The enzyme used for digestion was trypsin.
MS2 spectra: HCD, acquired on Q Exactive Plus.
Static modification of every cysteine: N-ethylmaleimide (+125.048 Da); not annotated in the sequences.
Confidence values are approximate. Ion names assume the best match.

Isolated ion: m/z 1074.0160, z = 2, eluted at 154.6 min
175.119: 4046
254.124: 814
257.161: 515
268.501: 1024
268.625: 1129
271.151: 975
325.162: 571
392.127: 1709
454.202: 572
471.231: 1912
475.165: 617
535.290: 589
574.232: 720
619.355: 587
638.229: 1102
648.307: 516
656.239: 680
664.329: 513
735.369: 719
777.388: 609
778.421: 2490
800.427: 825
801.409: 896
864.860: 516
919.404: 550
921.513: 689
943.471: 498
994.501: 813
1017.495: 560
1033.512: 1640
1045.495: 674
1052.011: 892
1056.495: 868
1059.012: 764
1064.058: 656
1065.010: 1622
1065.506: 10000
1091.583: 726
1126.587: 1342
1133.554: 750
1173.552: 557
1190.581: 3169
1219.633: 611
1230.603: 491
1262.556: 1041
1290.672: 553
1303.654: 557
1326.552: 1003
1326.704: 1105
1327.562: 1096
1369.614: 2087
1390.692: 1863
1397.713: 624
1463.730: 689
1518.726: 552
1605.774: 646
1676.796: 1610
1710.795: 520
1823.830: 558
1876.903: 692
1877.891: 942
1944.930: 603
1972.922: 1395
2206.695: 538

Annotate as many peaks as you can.
175.119 = y1 +R, 778.421 = y6, 1091.583 = y9 +LAE, 1219.633 = y10 +Q, 1290.672 = y11 +A, 1518.726 = y12 +C, 1605.774 = y13 +S, 1676.796 = y14 +A, 1876.903 = y16 +AE, 271.151 = b2 +NR, 471.231 = b4 +AE, 1369.614 = b12, 1710.795 = b15 +LNN, 1972.922 = b17 +YV, 257.161 = y2-17, 648.307 = y5-17, 254.124 = b2-17, 325.162 = b3-17, 454.202 = b4-17, 1944.930 = a17, 1065.010 = precursor-18^2, 1065.506 = precursor-17^2, 1877.891 = y16 M+1

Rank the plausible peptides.
1. NRAEASCAQLAELNNYVR - high

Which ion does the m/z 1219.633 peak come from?
You are looking at y10 at m/z 1219.633, which corresponds to the last 10 residues (QLAELNNYVR), charge 1+.

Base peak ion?
Peak at m/z 1065.506, assigned precursor-17^2: the whole peptide after loss of ammonia.